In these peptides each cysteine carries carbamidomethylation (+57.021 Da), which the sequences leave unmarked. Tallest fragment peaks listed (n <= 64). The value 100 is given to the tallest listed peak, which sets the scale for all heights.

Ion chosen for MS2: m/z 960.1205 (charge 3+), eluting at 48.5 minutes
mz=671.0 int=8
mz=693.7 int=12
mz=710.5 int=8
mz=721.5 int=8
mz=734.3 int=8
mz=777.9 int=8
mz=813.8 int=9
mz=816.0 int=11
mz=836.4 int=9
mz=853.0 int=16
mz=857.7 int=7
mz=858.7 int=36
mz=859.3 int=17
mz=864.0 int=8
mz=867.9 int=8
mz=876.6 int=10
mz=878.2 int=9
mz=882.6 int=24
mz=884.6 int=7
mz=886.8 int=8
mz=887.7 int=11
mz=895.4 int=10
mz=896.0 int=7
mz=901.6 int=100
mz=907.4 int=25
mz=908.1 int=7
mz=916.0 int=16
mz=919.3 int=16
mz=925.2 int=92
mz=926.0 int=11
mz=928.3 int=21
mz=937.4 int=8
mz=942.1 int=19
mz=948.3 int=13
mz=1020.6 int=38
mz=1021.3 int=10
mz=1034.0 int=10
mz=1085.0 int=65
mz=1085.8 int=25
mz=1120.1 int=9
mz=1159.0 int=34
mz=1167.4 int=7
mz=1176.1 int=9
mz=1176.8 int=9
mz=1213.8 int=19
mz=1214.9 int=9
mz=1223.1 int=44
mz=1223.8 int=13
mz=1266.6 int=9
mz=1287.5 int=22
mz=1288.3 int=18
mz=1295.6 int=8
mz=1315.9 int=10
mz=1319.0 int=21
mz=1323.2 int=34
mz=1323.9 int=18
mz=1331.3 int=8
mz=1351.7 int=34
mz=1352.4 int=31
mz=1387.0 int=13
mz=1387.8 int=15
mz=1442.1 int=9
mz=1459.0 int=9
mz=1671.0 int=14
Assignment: IQDAVLN[Deamidated]EYHRLGDTEALEFEEAGAS (70%); IQ[Deamidated]DAVLNEYHRLGDTEALEFEEAGAS (15%)
The site of the modification is ambiguous.
Precursor neutral mass: 2877.340 Da
Matched peaks (first sequence):
671.0	b11++
710.5	y7
813.8	b14++
816.0	b21+++
864.0	b15++
882.6	b23+++
884.6	b8
901.6	b24+++
925.2	b25+++
928.3	b16++
1020.6	b18++
1085.0	b19++
1120.1	y20++
1159.0	b20++
1176.8	y21++
1223.1	b21++
1287.5	b22++
1319.0	y24++
1323.2	b23++
1351.7	b24++
1387.0	b25++

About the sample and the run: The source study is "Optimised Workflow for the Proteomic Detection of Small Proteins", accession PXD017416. The sample was taken from Bacillus subtilis subsp. subtilis str. 168. Experimental condition: strain: 168 trp+; material: cells (intracellular proteins); extract: Lys-C digest; method: LTQ Orbitrap Elite, CID. Dissociation method: CID. MS2 resolution: low (0.5 m/z tolerance).